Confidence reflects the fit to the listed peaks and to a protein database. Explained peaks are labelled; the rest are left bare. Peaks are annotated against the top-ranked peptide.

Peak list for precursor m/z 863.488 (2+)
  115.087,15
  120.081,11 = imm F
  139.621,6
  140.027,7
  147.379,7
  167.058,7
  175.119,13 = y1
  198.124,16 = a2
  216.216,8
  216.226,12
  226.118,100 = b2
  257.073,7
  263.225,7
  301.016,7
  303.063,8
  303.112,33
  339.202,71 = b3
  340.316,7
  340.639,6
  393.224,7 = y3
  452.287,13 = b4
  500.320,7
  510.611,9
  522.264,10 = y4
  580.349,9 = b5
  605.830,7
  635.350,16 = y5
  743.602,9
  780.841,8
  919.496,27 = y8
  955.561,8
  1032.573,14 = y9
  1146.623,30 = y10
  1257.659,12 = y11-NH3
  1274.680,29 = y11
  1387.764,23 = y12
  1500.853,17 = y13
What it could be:
  PQLLQNINGIIEAFR [0.99]
Modified residues: none
Formula: C78H128N22O22
Calculated mass: 1724.9574 Da
Protein match: Cornulin (CRNN, Q9UBG3)
Protein positions: 2-16
Taxon: Homo sapiens
Neutral mass: 1724.961 Da
Stretches of unproven order: P1-Q2, N8-I10, A13-F14

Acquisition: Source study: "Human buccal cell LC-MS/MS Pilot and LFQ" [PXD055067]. Source species: Homo sapiens. Sample details: material: buccal epithelial cells; clinical group: healthy control. Protein digestion was performed with trypsin. Precursors were fragmented using HCD; instrument: Q Exactive HF-X.